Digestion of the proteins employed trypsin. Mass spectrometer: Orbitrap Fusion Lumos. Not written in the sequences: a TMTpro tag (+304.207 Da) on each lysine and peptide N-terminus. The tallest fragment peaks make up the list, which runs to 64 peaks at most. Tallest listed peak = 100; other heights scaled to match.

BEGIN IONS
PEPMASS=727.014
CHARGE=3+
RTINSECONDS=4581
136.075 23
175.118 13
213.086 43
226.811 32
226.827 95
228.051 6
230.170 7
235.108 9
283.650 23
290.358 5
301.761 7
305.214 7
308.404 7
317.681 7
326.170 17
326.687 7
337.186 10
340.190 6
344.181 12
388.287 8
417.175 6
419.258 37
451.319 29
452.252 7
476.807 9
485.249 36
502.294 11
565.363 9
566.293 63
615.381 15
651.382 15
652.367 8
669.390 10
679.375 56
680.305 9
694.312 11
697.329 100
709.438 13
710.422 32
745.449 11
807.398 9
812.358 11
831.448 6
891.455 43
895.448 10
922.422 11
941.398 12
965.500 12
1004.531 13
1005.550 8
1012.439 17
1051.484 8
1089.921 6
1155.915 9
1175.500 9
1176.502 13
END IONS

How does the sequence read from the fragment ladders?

The neutral mass is 2178.020 Da for the 3+ precursor at m/z 727.014.

The y series is read from the C-terminus and starts from water plus a proton (19.018):
y1 175.118: +156.100 = R
y3 485.249: +310.131 = a gap that fits F + Y (order open)
y5 697.329: +212.080 = a gap that fits D + P (order open)
y6 812.358: +115.029 = D
y7 941.398: +129.040 = E
y8 1012.439: +71.041 = A
y9 1175.500: +163.061 = Y
Taking the last y ion from MH+ leaves 1003.53 = a gap, not read here

b-ion series, N-terminus onward, starting at 1.007 (a proton):
b1 419.258: +418.251 = N with the terminal +304.21
b2 566.293: +147.035 = M(+15.99)
b3 679.375: +113.082 = L/I
b5 891.455: +212.080 = a gap that fits D + P (order open)
b6 1004.531: +113.076 = L/I

These steps get as far as NM[Oxidation]L[212.080 Da]LYAED[212.080 Da][310.131 Da]R, leaving the gaps open. Read L as L or I.

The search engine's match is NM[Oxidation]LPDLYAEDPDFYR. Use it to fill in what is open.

PD accounts for the 212.080 gap (calc. 212.080).
PD accounts for the 212.080 gap (calc. 212.080).
FY accounts for the 310.131 gap (calc. 310.132).
The whole peptide comes to 2178.026 Da, against 2178.020 measured.

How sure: firm
Fragment annotation:
y1	175.118
y3	485.249
y5	697.329
y6	812.358
y7	941.398
y8	1012.439
y9	1175.500
b1	419.258
b2	566.293
b3	679.375
b5	891.455
b6	1004.531
y5-NH3	680.305
b2-CH4SO	502.294
b3-CH4SO	615.381
a3	651.382
int. PD	213.086
int. YA	235.108
int. LPD	326.170
immonium Y	136.075
tag ion	305.214
y9 13C	1176.502